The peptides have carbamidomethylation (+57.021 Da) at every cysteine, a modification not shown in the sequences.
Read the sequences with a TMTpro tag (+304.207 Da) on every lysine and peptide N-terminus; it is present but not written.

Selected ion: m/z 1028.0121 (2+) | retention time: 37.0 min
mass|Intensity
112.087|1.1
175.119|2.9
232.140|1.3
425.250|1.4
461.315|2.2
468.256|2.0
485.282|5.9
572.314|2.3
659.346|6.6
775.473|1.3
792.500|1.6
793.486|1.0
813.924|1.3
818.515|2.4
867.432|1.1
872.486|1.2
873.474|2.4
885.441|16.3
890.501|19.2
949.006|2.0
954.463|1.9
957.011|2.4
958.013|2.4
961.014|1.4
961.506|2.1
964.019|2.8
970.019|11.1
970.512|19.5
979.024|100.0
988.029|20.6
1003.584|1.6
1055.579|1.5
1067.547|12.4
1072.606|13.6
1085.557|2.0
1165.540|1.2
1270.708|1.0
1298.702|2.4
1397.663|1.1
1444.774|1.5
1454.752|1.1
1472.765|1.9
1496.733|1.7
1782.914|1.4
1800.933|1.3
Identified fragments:
979.024	p-H3PO4++
890.501	b5
885.441	y9
1072.606	b7-H3PO4
1067.547	y11-H3PO4
659.346	y7
485.282	y5
175.119	y1
1298.702	b9-H3PO4
873.474	b5-NH3
572.314	y6
461.315	b1
468.256	y5-NH3
954.463	y10-H3PO4
1472.765	b11-H3PO4
1496.733	y15-H3PO4
1003.584	b6
1782.914	b15-H3PO4
813.924	b13-H3PO4++
232.140	y2
775.473	b4
872.486	b5-H2O
1397.663	y14-H3PO4
867.432	y9-H2O
112.087	imm. R-NH3
Best hit: RVTNDIS[Phospho]PESSPGVGR
Chance of being right: 99%
Mods: phosphorylation on S7
Theoretical neutral mass: 2054.0118 Da
Share of listed intensity explained: 72%
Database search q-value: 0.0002
Taxon: Homo sapiens
Precursor neutral mass: 2054.010 Da
Order not shown by the fragments: V2-N4, P8-E9, P12-V14

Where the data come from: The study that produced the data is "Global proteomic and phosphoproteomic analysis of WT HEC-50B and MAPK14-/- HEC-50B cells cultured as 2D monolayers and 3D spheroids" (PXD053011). The sample was prepared from Homo sapiens. Sample details: strain: HEC-50B; material: cells; time: 12 days culture; extract: phosphopeptides (Fe-NTA enrichment); mixed conditions: wild type and MAPK14 knockout, 2D monolayer and 3D spheroid; fraction: 1. Digestion protease: trypsin. Instrument and fragmentation method: Orbitrap Exploris 480, HCD.